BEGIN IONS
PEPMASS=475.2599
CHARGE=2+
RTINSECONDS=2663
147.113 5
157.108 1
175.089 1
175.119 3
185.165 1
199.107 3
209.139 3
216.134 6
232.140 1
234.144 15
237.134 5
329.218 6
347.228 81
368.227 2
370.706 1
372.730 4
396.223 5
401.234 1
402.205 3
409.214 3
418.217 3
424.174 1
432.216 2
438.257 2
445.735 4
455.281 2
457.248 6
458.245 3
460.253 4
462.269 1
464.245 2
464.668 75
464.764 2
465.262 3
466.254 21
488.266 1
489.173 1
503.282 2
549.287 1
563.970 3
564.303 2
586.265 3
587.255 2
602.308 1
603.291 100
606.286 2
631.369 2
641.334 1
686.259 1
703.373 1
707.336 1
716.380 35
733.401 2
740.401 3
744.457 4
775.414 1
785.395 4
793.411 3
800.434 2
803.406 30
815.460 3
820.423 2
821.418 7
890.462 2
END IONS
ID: RMLSDLSK
Assignment confidence: 99%
Mods: none; Calculated monoisotopic mass: 948.5063 Da; Precursor error: -1.1 ppm; Cleavages seen: 6 of 7; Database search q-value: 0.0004
Assignments:
m/z 147.113: y1
m/z 216.134: y2-H2O
m/z 234.144: y2
m/z 329.218: y3-H2O
m/z 347.228: y3
m/z 401.234: b3
m/z 402.205: b7(2+)
m/z 466.254: prec-H2O(2+)
m/z 488.266: b4
m/z 549.287: y5
m/z 586.265: b5-NH3
m/z 603.291: b5
m/z 716.380: b6
m/z 775.414: a7
m/z 785.395: b7-H2O
m/z 793.411: y7
m/z 803.406: b7

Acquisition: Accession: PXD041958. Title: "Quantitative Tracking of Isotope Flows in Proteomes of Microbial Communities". Sample conditions: organism: acid mine drainage microbial community; material: biofilm; time: time point 0; setting: laboratory bioreactor, 40 °C, aerobic. The enzyme used for digestion was trypsin. Data were collected with CID fragmentation on LTQ Orbitrap Velos.